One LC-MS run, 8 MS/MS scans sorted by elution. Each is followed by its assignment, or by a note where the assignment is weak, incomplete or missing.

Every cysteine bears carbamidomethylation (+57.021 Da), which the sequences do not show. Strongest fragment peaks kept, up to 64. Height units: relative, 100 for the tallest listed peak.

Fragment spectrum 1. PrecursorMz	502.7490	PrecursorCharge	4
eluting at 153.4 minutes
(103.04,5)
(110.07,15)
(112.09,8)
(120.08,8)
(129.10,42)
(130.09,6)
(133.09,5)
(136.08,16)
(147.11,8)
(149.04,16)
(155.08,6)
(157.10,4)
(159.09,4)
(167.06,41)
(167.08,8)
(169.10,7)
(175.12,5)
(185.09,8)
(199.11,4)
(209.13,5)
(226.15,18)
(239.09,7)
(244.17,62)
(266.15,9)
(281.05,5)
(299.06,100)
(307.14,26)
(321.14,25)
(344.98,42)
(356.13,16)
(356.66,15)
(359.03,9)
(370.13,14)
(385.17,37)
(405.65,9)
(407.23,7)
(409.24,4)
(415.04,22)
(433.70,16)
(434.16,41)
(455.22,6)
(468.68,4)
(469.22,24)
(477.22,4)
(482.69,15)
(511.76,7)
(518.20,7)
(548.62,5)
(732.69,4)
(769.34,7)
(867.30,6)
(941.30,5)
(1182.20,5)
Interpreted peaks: [(110.07, "immonium H"), (112.09, "immonium R-NH3"), (129.10, "y(1)-H2O"), (130.09, "y(1)-NH3"), (136.08, "immonium Y"), (147.11, "y(1)"), (155.08, "internal GP"), (157.10, "internal PS-CO"), (167.08, "internal PS-H2O"), (169.10, "internal PA"), (185.09, "internal PS"), (226.15, "y(2)-H2O"), (244.17, "y(2)"), (321.14, "b(5)-H3PO4²⁺"), (356.66, "b(6)-H3PO4²⁺"), (370.13, "b(5)²⁺"), (385.17, "b(7)-H3PO4²⁺"), (405.65, "b(6)²⁺"), (407.23, "y(3)"), (433.70, "b(8)-H3PO4²⁺"), (434.16, "b(7)²⁺"), (469.22, "b(9)-H3PO4²⁺"), (482.69, "b(8)²⁺"), (518.20, "b(9)²⁺"), (769.34, "b(7)-H3PO4")]
Proposed peptides:
#1 RYS[Phospho]DHAGPAIPSVVAYPK 0.90
Mass error: +2.7 ppm | From protein: MAP/microtubule affinity-regulating kinase 3 (MARK3, P27448)

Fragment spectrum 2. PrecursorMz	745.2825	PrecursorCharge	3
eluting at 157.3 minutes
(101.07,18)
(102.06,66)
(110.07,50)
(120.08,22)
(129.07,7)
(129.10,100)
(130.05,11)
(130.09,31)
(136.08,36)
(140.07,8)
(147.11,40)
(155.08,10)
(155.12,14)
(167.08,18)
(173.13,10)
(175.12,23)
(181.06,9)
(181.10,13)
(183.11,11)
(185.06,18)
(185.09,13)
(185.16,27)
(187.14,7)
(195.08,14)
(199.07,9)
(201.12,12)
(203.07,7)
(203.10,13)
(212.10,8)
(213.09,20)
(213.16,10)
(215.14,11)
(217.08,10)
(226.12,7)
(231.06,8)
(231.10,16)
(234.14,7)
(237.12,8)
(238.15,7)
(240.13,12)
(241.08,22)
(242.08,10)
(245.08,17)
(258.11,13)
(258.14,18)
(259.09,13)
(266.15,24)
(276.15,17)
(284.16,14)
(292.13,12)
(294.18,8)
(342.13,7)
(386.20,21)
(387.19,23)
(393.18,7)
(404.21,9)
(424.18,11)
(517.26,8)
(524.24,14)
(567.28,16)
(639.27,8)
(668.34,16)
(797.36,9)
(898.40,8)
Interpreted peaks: [(101.07, "immonium Q"), (102.06, "immonium E"), (129.10, "y(1)-H2O"), (130.09, "y(1)-NH3"), (136.08, "immonium Y"), (147.11, "y(1)"), (187.14, "a(2)"), (215.14, "b(2)"), (258.14, "y(2)-H2O"), (276.15, "y(2)"), (284.16, "b(3)-H3PO4"), (386.20, "y(3)-H2O"), (387.19, "y(3)-NH3"), (393.18, "internal TYQ"), (404.21, "y(3)"), (567.28, "y(4)"), (668.34, "y(5)"), (797.36, "y(6)"), (898.40, "y(7)")]
Proposed peptides:
#1 LTS[Phospho]IGS[Phospho]DEDEETETYQEK 0.60
#2 LTS[Phospho]IGSDEDEET[Phospho]ETYQEK 0.20
#3 LTSIGS[Phospho]DEDEET[Phospho]ETYQEK 0.10
The site of the modification is ambiguous.
From protein: Solute carrier family 12 member 6 (SLC12A6, Q9UHW9)

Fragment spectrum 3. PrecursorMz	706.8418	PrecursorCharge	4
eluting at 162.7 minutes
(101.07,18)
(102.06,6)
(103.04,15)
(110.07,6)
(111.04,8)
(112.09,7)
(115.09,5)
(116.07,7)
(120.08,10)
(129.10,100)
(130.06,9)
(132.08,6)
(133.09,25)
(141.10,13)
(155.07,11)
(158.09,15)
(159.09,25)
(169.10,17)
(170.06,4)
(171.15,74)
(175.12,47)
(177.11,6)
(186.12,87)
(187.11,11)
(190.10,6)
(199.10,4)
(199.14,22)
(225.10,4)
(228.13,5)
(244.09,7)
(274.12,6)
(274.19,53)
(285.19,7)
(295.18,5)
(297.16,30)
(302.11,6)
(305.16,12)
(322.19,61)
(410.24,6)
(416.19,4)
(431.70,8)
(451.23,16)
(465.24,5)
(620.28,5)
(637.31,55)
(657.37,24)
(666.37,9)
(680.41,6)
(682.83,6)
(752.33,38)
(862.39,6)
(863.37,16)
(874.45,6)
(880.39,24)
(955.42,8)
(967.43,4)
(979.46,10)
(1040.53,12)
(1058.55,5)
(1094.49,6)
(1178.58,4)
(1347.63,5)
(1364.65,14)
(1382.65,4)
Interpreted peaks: [(101.07, "immonium Q"), (102.06, "immonium E"), (112.09, "immonium R-NH3"), (120.08, "immonium F"), (141.10, "internal PA-CO"), (158.09, "y(1)-NH3"), (159.09, "immonium W"), (169.10, "internal PA"), (171.15, "a(2)"), (175.12, "y(1)"), (186.12, "internal GK"), (199.14, "b(2)"), (228.13, "internal VQ"), (244.09, "internal QD"), (274.12, "internal DW-CO"), (285.19, "internal VGK"), (297.16, "internal PAQ"), (302.11, "internal DW"), (305.16, "y(2)-NH3"), (322.19, "y(2)"), (410.24, "internal PAQL"), (431.70, "y(6)-H2O²⁺"), (451.23, "y(3)"), (620.28, "y(4)-NH3"), (637.31, "y(4)"), (680.41, "b(7)"), (752.33, "y(5)"), (862.39, "y(6)-H2O"), (863.37, "y(6)-NH3"), (874.45, "b(17)-H3PO4²⁺"), (880.39, "y(6)"), (979.46, "y(7)"), (1094.49, "y(8)")]
Proposed peptides:
#1 VVGKPAQLGTQRS[Phospho]QEADVQDWEFR 0.60
#2 VVGKPAQLGT[Phospho]QRSQEADVQDWEFR 0.30
The site of the modification is ambiguous.
From protein: 182 kDa tankyrase-1-binding protein (TNKS1BP1, Q9C0C2)

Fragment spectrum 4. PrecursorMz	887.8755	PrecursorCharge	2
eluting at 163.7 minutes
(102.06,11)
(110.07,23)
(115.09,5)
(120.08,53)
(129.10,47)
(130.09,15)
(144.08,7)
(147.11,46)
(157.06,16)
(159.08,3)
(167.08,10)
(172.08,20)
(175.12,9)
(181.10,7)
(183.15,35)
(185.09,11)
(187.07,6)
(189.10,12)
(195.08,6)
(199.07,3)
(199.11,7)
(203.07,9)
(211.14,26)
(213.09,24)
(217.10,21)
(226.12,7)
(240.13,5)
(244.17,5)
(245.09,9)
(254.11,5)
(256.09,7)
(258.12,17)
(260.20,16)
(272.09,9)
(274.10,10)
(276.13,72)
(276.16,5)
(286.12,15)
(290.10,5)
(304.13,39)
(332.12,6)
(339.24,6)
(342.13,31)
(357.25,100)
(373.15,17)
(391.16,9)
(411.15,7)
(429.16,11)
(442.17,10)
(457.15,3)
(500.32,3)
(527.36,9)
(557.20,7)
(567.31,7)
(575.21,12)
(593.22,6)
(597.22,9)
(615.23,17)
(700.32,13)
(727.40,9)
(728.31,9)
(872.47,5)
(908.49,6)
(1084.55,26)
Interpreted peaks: [(102.06, "immonium E"), (120.08, "immonium F"), (129.10, "y(1)-H2O"), (130.09, "y(1)-NH3"), (147.11, "y(1)"), (157.06, "b(2)-H3PO4"), (256.09, "internal SEG-H2O"), (260.20, "y(2)"), (272.09, "internal SSD-H2O"), (274.10, "internal SEG"), (290.10, "internal SSD"), (304.13, "b(3)-H3PO4"), (339.24, "y(3)-H2O"), (342.13, "internal PDE"), (357.25, "y(3)"), (391.16, "b(4)-H3PO4"), (429.16, "internal PDES"), (457.15, "internal DPDE"), (527.36, "y(5)"), (593.22, "b(6)-H3PO4"), (615.23, "internal PDESEG"), (872.47, "y(8)"), (1084.55, "y(10)")]
Proposed peptides:
#1 S[Phospho]SFSSDPDESEGIPLK 0.30
#2 SSFSS[Phospho]DPDESEGIPLK 0.30
#3 SS[Phospho]FSSDPDESEGIPLK 0.25
#4 SSFS[Phospho]SDPDESEGIPLK 0.15
The site of the modification is ambiguous.
From protein: Isoform Short of Proliferation marker protein Ki-67 (MKI67, P46013-2)

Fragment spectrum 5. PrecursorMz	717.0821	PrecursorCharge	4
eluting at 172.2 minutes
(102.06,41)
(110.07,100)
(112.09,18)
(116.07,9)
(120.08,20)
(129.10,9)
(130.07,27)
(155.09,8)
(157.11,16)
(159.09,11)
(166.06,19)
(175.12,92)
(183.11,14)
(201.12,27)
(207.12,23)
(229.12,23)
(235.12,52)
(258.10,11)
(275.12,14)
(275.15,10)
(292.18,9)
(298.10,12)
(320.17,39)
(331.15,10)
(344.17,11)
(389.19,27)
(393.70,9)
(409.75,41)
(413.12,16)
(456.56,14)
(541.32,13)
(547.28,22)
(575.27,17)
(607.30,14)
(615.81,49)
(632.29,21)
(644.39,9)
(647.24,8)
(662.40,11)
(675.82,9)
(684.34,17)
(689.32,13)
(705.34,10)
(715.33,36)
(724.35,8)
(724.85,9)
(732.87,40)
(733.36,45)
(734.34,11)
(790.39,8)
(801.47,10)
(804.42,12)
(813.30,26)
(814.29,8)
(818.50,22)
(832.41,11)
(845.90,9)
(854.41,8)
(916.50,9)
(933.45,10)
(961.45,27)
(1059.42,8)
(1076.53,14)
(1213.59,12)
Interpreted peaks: [(102.06, "immonium E"), (110.07, "immonium H"), (112.09, "immonium R-NH3"), (120.08, "immonium F"), (157.11, "y(1)-H2O"), (159.09, "immonium W"), (175.12, "y(1)"), (183.11, "internal TV-H2O"), (201.12, "internal TV"), (207.12, "internal PH-CO"), (229.12, "internal VE"), (235.12, "internal PH"), (275.12, "internal HH"), (292.18, "a(2)"), (298.10, "internal HC"), (320.17, "b(2)"), (389.19, "b(3)-H3PO4"), (409.75, "y(6)²⁺"), (413.12, "internal HCD"), (456.56, "y(10)³⁺"), (541.32, "y(4)-NH3"), (547.28, "y(8)²⁺"), (575.27, "b(4)-H3PO4"), (607.30, "y(9)-NH3²⁺"), (615.81, "y(9)²⁺"), (632.29, "b(5)-H3PO4"), (647.24, "internal PHHCD"), (675.82, "y(10)-NH3²⁺"), (684.34, "y(10)²⁺"), (724.35, "y(11)-NH3²⁺"), (724.85, "y(11)-NH3²⁺ 13C"), (732.87, "y(11)²⁺"), (801.47, "y(6)-NH3"), (813.30, "b(6)-H2O"), (814.29, "b(6)-NH3"), (818.50, "y(6)"), (832.41, "b(7)-H3PO4"), (845.90, "y(13)-NH3²⁺"), (854.41, "y(13)²⁺"), (916.50, "y(7)-NH3"), (961.45, "b(8)-H3PO4"), (1059.42, "b(8)"), (1076.53, "y(8)-NH3"), (1213.59, "y(9)-NH3")]
Proposed peptides:
#1 RYS[Phospho]WGTVEVENPHHCDFLNLRR 0.99
Mass error: +0.9 ppm | From protein: Septin-1 (SEPTIN1, Q8WYJ6)

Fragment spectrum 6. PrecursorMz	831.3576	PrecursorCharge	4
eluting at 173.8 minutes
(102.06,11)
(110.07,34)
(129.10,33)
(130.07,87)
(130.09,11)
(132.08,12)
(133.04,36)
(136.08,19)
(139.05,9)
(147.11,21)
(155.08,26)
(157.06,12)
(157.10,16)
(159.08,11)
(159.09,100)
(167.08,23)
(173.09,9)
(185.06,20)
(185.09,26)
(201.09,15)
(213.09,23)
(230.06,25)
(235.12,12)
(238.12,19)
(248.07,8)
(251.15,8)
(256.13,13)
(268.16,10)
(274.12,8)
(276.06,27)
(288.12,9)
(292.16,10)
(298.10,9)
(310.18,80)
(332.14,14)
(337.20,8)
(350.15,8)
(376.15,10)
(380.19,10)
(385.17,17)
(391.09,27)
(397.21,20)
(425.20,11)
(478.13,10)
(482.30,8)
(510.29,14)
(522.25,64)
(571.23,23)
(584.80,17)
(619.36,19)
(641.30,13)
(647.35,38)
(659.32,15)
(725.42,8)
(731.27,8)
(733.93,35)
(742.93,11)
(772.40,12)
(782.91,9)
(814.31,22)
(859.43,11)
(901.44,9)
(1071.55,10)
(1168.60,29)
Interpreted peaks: [(102.06, "immonium E"), (110.07, "immonium H"), (129.10, "y(1)-H2O"), (130.09, "y(1)-NH3"), (133.04, "a(1)"), (136.08, "immonium Y"), (147.11, "y(1)"), (155.08, "internal PG"), (157.10, "internal SP-CO"), (159.08, "internal SA"), (159.09, "immonium W"), (167.08, "internal SP-H2O"), (173.09, "internal AE-CO"), (185.09, "internal SP"), (201.09, "internal AE"), (213.09, "internal PD"), (235.12, "internal HP"), (238.12, "internal PSA-H2O"), (248.07, "a(2)"), (251.15, "internal LH"), (256.13, "internal PSA"), (268.16, "internal PGL"), (274.12, "internal WS"), (276.06, "b(2)"), (288.12, "internal SAE"), (292.16, "y(2)-H2O"), (310.18, "y(2)"), (350.15, "internal HPD"), (376.15, "internal PDY"), (380.19, "internal ELH"), (385.17, "internal PSAE"), (391.09, "b(3)"), (397.21, "internal PGLE"), (425.20, "y(3)"), (478.13, "b(4)"), (510.29, "internal PGLEL"), (522.25, "y(4)"), (571.23, "internal PSAEAD"), (584.80, "y(10)²⁺"), (641.30, "y(5)-H2O"), (647.35, "internal PGLELH"), (659.32, "y(5)"), (731.27, "b(6)"), (772.40, "y(6)"), (814.31, "b(7)-H3PO4"), (901.44, "y(7)"), (1071.55, "y(9)"), (1168.60, "y(10)")]
Proposed peptides:
#1 CDDSPRT[Phospho]PSNTPSAEADWSPGLELHPDYK 0.55
#2 CDDSPRTPSNT[Phospho]PSAEADWSPGLELHPDYK 0.20
#3 CDDSPRTPSNTPSAEADWS[Phospho]PGLELHPDYK 0.10
#4 CDDSPRTPS[Phospho]NTPSAEADWSPGLELHPDYK 0.05
The site of the modification is ambiguous.
From protein: Deoxynucleoside triphosphate triphosphohydrolase SAMHD1 (SAMHD1, Q9Y3Z3)

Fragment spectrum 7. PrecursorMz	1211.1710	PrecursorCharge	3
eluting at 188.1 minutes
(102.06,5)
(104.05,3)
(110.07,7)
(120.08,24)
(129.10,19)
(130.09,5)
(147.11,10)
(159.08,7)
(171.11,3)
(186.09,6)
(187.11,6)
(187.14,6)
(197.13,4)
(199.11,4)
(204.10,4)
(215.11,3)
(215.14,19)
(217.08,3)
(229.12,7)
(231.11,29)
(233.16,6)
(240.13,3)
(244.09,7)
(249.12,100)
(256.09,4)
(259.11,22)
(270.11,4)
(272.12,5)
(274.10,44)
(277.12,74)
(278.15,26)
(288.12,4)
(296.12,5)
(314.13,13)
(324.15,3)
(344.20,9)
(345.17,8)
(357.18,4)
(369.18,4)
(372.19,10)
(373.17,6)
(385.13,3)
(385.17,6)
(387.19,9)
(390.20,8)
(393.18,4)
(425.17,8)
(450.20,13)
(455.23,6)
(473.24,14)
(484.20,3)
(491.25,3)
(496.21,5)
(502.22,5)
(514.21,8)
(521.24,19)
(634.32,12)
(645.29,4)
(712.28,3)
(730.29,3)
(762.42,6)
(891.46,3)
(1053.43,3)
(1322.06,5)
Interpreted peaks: [(102.06, "a(1)"), (104.05, "immonium M"), (110.07, "immonium H"), (120.08, "immonium F"), (129.10, "y(1)-H2O"), (130.09, "y(1)-NH3"), (147.11, "y(1)"), (159.08, "internal TG"), (171.11, "internal PT-CO"), (187.14, "internal IT-CO"), (197.13, "internal IT-H2O"), (199.11, "internal PT"), (215.14, "internal IT"), (217.08, "internal TD"), (229.12, "internal VE"), (244.09, "internal EN"), (249.12, "a(2)"), (256.09, "internal TGD-H2O"), (259.11, "b(2)-H2O"), (270.11, "internal TDA-H2O"), (272.12, "internal GDV"), (274.10, "internal TGD"), (277.12, "b(2)"), (278.15, "y(2)"), (288.12, "internal TDA"), (296.12, "internal PTD-H2O"), (314.13, "internal PTD"), (324.15, "internal WH"), (357.18, "internal LAGD"), (369.18, "internal EEK-H2O"), (372.19, "b(3)-H2O"), (373.17, "internal TGDV"), (385.17, "internal PTDA"), (387.19, "internal EEK"), (390.20, "b(3)"), (393.18, "y(3)"), (450.20, "y(4)"), (473.24, "b(4)-H2O"), (491.25, "b(4)"), (514.21, "internal PTDAE"), (521.24, "y(5)"), (634.32, "y(6)"), (645.29, "b(6)-H2O"), (762.42, "y(7)"), (891.46, "y(8)")]
Proposed peptides:
#1 EFITGDVEPTDAESEWHS[Phospho]ENEEEEKLAGDMK 0.50
#2 EFITGDVEPTDAES[Phospho]EWHSENEEEEKLAGDMK 0.30
#3 EFITGDVEPT[Phospho]DAESEWHSENEEEEKLAGDMK 0.10
The site of the modification is ambiguous.
From protein: Nucleosome assembly protein 1-like 4 (NAP1L4, Q99733)

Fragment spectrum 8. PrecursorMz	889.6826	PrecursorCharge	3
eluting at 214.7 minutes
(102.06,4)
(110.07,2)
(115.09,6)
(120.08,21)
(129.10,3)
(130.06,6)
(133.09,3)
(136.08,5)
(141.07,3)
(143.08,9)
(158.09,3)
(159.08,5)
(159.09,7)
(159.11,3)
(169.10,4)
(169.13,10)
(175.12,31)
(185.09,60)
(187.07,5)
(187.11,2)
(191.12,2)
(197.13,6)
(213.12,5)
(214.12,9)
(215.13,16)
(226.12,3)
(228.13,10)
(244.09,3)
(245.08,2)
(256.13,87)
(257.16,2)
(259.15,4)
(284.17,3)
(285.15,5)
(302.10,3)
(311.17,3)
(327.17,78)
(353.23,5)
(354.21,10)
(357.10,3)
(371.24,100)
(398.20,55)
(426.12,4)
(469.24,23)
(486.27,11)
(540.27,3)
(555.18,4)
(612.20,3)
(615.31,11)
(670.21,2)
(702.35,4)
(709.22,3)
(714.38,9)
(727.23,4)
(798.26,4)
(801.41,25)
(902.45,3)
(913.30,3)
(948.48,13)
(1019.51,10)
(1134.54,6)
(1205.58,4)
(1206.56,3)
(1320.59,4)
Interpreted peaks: [(102.06, "immonium E"), (115.09, "internal AA-CO"), (120.08, "immonium F"), (143.08, "internal AA"), (158.09, "y(1)-NH3"), (159.08, "internal DA-CO"), (159.09, "immonium W"), (159.11, "internal SV-CO"), (169.10, "internal SV-H2O"), (169.13, "internal PV-CO"), (175.12, "y(1)"), (185.09, "b(2)"), (187.07, "internal DA"), (187.11, "internal SV"), (197.13, "internal PV"), (214.12, "internal AAA"), (228.13, "a(3)"), (244.09, "internal AGD"), (245.08, "internal ED"), (256.13, "b(3)"), (257.16, "y(2)-NH3"), (285.15, "internal AAAA"), (302.10, "internal DAD"), (327.17, "b(4)"), (353.23, "y(3)-H2O"), (354.21, "y(3)-NH3"), (371.24, "y(3)"), (398.20, "b(5)"), (469.24, "b(6)"), (486.27, "y(4)"), (540.27, "b(7)"), (615.31, "y(5)"), (714.38, "y(6)"), (801.41, "y(7)"), (948.48, "y(8)"), (1019.51, "y(9)"), (1134.54, "y(10)"), (1205.58, "y(11)"), (1320.59, "y(12)")]
Proposed peptides:
#1 [Acetyl]-AAAAAAAGDS[Phospho]DS[Phospho]WDADAFSVEDPVR 0.99
Mass error: +1.8 ppm | From protein: Eukaryotic translation initiation factor 3 subunit J (EIF3J, O75822)

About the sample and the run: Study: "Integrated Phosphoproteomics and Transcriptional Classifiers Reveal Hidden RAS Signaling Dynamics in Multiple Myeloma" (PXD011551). The sample comes from Homo sapiens. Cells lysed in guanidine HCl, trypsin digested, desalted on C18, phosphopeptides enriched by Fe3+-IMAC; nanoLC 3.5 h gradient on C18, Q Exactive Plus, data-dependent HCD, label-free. The sample: health: multiple myeloma; strain: MM.1S; extract: phosphopeptide enrichment (Fe3+-IMAC). The digestion used trypsin. The instrument in this experiment was Q Exactive Plus; ions were fragmented by HCD.